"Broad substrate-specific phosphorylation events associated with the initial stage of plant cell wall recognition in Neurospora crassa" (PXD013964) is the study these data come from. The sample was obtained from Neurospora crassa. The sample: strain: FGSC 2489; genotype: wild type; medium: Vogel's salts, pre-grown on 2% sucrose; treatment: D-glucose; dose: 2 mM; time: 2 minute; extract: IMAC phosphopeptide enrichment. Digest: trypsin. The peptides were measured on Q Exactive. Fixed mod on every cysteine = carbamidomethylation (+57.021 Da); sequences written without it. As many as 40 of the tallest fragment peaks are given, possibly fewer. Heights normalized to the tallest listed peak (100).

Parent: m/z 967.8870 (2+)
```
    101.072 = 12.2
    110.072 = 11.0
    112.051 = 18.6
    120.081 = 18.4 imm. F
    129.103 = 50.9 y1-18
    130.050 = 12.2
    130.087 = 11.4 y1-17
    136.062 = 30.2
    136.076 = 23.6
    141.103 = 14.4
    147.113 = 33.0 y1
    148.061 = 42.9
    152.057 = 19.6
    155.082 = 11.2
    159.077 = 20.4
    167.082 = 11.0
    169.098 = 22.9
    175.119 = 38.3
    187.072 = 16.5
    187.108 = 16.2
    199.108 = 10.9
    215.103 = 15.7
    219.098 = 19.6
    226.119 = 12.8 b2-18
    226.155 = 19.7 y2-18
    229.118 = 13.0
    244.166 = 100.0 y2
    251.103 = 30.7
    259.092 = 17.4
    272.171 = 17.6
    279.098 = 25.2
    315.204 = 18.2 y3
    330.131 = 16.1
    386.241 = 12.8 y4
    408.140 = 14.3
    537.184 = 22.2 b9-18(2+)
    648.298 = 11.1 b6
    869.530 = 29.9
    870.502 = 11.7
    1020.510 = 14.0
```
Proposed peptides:
1. KDADAFM(+15.99)ES(+79.97)DDEVAAPK - 0.90
Chemical formula: C77H120N19O35PS
Error: -3.0 ppm
Backbone bonds with an ion: 5 of 16
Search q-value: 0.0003
From protein: Eukaryotic translation initiation factor 3 subunit C (nip-1, Q7SBD4)
Location: 202-218
Measured neutral mass: 1933.759 Da